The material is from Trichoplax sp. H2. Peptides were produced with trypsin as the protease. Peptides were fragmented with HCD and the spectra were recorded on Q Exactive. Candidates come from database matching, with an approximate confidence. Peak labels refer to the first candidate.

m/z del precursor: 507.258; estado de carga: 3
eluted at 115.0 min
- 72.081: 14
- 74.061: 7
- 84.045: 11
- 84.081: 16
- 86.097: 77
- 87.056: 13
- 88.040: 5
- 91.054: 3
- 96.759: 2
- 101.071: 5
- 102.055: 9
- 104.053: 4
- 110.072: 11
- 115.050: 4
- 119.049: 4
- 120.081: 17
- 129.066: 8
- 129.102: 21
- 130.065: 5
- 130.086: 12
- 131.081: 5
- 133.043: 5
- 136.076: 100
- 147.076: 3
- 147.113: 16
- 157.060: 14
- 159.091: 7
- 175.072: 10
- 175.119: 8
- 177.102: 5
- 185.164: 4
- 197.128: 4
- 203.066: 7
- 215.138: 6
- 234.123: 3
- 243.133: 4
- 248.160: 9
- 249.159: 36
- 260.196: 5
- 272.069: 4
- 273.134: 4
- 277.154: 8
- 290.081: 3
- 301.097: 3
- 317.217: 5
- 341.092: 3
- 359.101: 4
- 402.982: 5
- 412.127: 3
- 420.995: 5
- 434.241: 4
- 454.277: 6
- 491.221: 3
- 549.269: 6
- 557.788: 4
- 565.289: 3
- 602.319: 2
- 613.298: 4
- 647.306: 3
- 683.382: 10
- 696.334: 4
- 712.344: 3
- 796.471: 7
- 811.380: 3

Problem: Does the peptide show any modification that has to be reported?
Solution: Yes. To be listed: carbamidomethylation on C4.

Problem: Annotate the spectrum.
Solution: 147.113 (y1 +K) | 74.061 (y1 2+) | 260.196 (y2 +L) | 317.217 (y3 +G) | 454.277 (y4 +H) | 683.382 (y6 +TQ) | 796.471 (y7 +L) | 557.788 (y10 2+ +C(cam)SA) | 277.154 (b2 +YL) | 129.102 (y1-H2O) | 130.086 (y1-NH3) | 549.269 (y10-NH3 2+) | 613.298 (y11-H2O 2+) | 249.159 (a2) | 197.128 (internal-LT-H2O) | 215.138 (internal-LT) | 243.133 (internal-LE) | 272.069 (internal-EC(cam)-H2O) | 290.081 (internal-EC(cam)) | 84.045 (E-H2O immonium) | 84.081 (K-NH3 immonium) | 86.097 (L/I immonium) | 101.071 (Q immonium) | 102.055 (E immonium) | 110.072 (H immonium) | 133.043 (C(cam) immonium) | 136.076 (Y immonium)

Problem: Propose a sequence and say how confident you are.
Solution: YLEC(cam)SALTQHGLK - high, 99%

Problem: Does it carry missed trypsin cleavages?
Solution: There are none.

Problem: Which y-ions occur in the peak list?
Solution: y1, y2, y3, y4, y6, y7 and y10.

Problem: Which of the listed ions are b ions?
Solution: b2.